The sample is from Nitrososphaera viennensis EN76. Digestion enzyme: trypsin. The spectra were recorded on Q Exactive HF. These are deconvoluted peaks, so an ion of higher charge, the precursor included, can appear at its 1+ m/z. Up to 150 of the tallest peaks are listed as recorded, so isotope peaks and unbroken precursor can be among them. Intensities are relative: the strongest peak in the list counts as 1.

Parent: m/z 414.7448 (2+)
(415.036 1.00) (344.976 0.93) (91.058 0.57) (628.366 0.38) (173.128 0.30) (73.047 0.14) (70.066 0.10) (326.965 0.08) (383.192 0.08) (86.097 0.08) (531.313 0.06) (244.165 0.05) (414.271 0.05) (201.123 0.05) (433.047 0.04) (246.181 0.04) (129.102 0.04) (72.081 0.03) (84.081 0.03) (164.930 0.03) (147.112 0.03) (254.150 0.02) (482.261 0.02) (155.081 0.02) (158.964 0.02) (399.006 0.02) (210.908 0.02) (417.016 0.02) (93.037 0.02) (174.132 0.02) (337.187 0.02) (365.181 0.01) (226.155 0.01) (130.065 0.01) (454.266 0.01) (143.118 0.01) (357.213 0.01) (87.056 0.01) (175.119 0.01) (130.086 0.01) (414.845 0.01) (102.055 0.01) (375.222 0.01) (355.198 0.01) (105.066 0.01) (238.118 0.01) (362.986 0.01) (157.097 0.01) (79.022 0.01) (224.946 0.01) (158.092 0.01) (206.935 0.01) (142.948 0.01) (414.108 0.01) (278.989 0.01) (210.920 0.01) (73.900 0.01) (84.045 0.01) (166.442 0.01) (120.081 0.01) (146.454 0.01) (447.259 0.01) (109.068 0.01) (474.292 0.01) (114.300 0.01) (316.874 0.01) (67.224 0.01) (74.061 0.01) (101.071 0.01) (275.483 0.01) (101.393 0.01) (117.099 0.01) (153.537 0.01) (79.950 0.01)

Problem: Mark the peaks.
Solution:
| m/z | ion |
|---|---|
| 70.066 | imm. P |
| 72.081 | imm. V |
| 84.045 | imm. E-H2O |
| 84.081 | imm. K-NH3 |
| 86.097 | imm. L/I |
| 102.055 | imm. E |
| 129.102 | y(1)-H2O |
| 130.086 | y(1)-NH3 |
| 147.112 | y(1) |
| 173.128 | a(2) |
| 174.132 | a(2)+i |
| 201.123 | b(2) |
| 246.181 | y(2) |
| 254.150 | internal PGV |
| 337.187 | b(4)-H2O |
| 355.198 | b(4) |
| 357.213 | y(3)-H2O |
| 375.222 | y(3) |
| 383.192 | internal PGVE |
| 454.266 | b(5) |
| 474.292 | y(4) |
| 482.261 | internal PGVEV |
| 531.313 | y(5) |
| 628.366 | y(6) |

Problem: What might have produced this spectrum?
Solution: SIPGVEVK
Estimated probability: 99%